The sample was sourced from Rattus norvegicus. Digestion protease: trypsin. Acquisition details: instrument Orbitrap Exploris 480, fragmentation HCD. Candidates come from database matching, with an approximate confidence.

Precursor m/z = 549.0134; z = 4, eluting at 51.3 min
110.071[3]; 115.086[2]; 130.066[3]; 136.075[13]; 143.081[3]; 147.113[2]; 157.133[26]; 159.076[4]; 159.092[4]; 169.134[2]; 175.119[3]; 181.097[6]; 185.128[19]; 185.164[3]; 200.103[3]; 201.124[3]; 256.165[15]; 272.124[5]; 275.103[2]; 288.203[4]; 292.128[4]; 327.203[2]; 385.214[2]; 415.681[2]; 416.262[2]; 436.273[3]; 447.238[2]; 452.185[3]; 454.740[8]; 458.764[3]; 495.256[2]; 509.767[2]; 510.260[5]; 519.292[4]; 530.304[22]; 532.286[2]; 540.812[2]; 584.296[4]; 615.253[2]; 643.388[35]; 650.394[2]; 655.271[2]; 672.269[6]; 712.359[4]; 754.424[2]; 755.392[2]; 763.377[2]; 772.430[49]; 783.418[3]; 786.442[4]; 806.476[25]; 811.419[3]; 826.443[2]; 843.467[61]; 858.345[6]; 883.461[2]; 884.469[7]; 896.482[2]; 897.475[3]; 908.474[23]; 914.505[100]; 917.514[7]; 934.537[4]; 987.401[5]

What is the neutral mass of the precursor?
2192.024 Da [(m/z − 1.00728) × 4].

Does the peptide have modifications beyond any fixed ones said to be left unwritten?
No.

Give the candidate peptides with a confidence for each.
DAQHYGWEVAQPVQHNWK
Chance of being right: 99%

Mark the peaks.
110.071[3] [imm(H)]; 115.086[2] [unknown]; 130.066[3] [unknown]; 136.075[13] [imm(Y)]; 143.081[3] [unknown]; 147.113[2] [y_1]; 157.133[26] [unknown]; 159.076[4] [a_2]; 159.092[4] [imm(W)]; 169.134[2] [unknown]; 175.119[3] [unknown]; 181.097[6] [unknown]; 185.128[19] [unknown]; 185.164[3] [unknown]; 200.103[3] [unknown]; 201.124[3] [unknown]; 256.165[15] [unknown]; 272.124[5] [unknown]; 275.103[2] [unknown]; 288.203[4] [unknown]; 292.128[4] [unknown]; 327.203[2] [unknown]; 385.214[2] [unknown]; 415.681[2] [unknown]; 416.262[2] [unknown]; 436.273[3] [unknown]; 447.238[2] [y_3]; 452.185[3] [b_4]; 454.740[8] [y_7++]; 458.764[3] [unknown]; 495.256[2] [unknown]; 509.767[2] [unknown]; 510.260[5] [y_8-NH3++]; 519.292[4] [unknown]; 530.304[22] [unknown]; 532.286[2] [unknown]; 540.812[2] [unknown]; 584.296[4] [y_4]; 615.253[2] [b_5]; 643.388[35] [unknown]; 650.394[2] [unknown]; 655.271[2] [unknown]; 672.269[6] [b_6]; 712.359[4] [y_5]; 754.424[2] [unknown]; 755.392[2] [unknown]; 763.377[2] [unknown]; 772.430[49] [unknown]; 783.418[3] [unknown]; 786.442[4] [unknown]; 806.476[25] [unknown]; 811.419[3] [y_6]; 826.443[2] [unknown]; 843.467[61] [unknown]; 858.345[6] [b_7]; 883.461[2] [unknown]; 884.469[7] [unknown]; 896.482[2] [unknown]; 897.475[3] [unknown]; 908.474[23] [y_7]; 914.505[100] [unknown]; 917.514[7] [unknown]; 934.537[4] [unknown]; 987.401[5] [b_8]
Likely co-fragmented peptide: ALAAELNQLR, 2+, precursor 549.82. Ions: 175.119 is y_1; 185.128 is b_2; 256.165 is b_3; 288.203 is y_2; 327.203 is b_4; 416.262 is y_3; 530.304 is y_4; 643.388 is y_5; 772.430 is y_6; 843.467 is y_7; 914.505 is y_8